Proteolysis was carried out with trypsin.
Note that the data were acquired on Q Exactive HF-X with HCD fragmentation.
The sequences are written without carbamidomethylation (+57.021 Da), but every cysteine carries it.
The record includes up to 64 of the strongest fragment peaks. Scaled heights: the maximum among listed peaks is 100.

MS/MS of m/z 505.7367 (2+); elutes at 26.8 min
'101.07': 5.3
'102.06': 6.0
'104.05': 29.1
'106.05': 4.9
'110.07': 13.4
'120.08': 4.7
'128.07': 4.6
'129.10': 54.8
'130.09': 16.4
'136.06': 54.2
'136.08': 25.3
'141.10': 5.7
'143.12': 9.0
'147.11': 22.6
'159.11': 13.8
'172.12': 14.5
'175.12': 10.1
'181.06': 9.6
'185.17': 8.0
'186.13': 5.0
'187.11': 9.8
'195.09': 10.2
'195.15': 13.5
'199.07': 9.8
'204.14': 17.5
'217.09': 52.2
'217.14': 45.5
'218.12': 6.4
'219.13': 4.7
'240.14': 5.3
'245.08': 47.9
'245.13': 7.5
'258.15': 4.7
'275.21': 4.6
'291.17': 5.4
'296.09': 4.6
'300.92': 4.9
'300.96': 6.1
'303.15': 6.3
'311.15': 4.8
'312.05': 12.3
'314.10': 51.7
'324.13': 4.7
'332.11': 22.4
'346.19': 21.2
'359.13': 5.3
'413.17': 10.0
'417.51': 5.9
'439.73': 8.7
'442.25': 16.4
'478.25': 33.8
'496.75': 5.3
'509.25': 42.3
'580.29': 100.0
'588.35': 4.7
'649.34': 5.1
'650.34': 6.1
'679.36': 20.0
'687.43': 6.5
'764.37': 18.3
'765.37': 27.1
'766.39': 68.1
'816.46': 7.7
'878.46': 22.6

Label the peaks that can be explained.
immonium E	102.06
immonium Y	136.08
internal SV-CO	159.11
y1	175.12
internal SV	187.11
a2	217.09
internal SVA-H2O	240.14
b2	245.08
internal SVA	258.15
b3-H2O	314.10
b3	332.11
y3	346.19
b4-H2O	413.17
y4	509.25
y5	580.29
y6	679.36
y7	766.39

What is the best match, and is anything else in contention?
#1 DESVAYGNR (confident, 99%)

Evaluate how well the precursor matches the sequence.
With a calculated m/z of 505.7305, the error comes to +12.2 ppm.

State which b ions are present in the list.
b2 and b3.

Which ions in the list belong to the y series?
y1, y3, y4, y5, y6 and y7.